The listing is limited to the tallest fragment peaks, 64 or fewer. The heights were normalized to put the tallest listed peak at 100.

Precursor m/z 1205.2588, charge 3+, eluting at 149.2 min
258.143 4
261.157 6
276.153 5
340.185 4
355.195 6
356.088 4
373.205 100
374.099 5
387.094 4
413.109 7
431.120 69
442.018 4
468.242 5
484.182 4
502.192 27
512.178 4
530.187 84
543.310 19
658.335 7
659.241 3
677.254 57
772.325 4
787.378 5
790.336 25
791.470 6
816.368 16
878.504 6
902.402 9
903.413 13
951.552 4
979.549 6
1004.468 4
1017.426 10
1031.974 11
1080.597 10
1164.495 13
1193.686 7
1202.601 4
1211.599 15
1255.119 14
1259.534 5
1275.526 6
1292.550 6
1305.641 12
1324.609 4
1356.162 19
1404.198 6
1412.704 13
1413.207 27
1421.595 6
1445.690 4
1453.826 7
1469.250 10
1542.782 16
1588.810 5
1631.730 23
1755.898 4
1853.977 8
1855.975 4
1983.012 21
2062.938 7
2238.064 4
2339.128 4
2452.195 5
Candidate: C[+39.9949]TEGVFLLTTSPRPVLVEPLEQFDDEDGLPEK
Confidence: fair
Also possible: nothing close
Neutral mass: 3612.755 Da
Ions assigned:
- y2-H2O, 258.14
- int FL, 261.16
- y2, 276.15
- int EPL, 340.19
- y3-H2O, 355.20
- b3-H2O, 356.09
- y3, 373.21
- b3, 374.10
- b4-H2O, 413.11
- b4, 431.12
- int PLEQ, 468.24
- a5, 502.19
- b5-H2O, 512.18
- b5, 530.19
- y5, 543.31
- y6, 658.34
- b6-H2O, 659.24
- b6, 677.25
- b7-H2O, 772.33
- y7, 787.38
- b7, 790.34
- y14^2, 816.37
- y8, 902.40
- b8, 903.41
- b9, 1004.47
- y9, 1017.43
- y10, 1164.50
- y21-H2O^2, 1202.60
- y21^2, 1211.60
- y22^2, 1255.12
- y11-NH3, 1275.53
- y11, 1292.55
- y23^2, 1305.64
- y24^2, 1356.16
- y25-NH3^2, 1404.20
- y25^2, 1412.70
- y25^2+i, 1413.21
- y12, 1421.60
- b13, 1445.69
- y26^2, 1469.25
- y27^2, 1542.78
- y14, 1631.73
- b17, 1853.98
- b18, 1983.01

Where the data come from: The sample under study is from Sparus aurata. Sample details: material: skin mucus; treatment: hypoxia. Proteins were digested with trypsin. MS/MS acquired on Q Exactive.